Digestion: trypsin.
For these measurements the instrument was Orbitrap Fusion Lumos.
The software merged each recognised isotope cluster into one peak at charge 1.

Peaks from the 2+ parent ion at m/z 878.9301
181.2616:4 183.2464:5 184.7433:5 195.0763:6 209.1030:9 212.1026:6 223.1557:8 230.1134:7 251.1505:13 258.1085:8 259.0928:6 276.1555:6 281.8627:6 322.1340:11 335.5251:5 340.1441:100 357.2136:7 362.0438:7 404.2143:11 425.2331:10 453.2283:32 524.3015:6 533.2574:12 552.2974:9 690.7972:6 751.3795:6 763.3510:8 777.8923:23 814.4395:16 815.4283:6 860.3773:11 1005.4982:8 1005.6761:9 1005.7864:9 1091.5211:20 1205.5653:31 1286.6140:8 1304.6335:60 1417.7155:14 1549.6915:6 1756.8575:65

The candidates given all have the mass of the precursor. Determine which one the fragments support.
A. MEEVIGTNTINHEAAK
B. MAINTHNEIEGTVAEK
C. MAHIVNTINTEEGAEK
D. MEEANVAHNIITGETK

Selected: C, MAHIVNTINTEEGAEK. How many b and y ions does each candidate match? 0 for A, 2 for B, 12 for C and 0 for D.

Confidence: 99%
Peak labels:
209.1030: int(AH)
223.1557: int(HI-CO)
251.1505: int(HI)
258.1085: int(EGA)
259.0928: int(EE)
276.1555: y2
322.1340: b3-H2O
340.1441: b3
404.2143: y4
425.2331: a4
453.2283: b4
524.3015: a5
533.2574: y5
552.2974: b5
763.3510: y7
777.8923: y14++
1091.5211: y10
1205.5653: y11
1286.6140: y12-H2O
1304.6335: y12
1417.7155: y13
1756.8575: precursor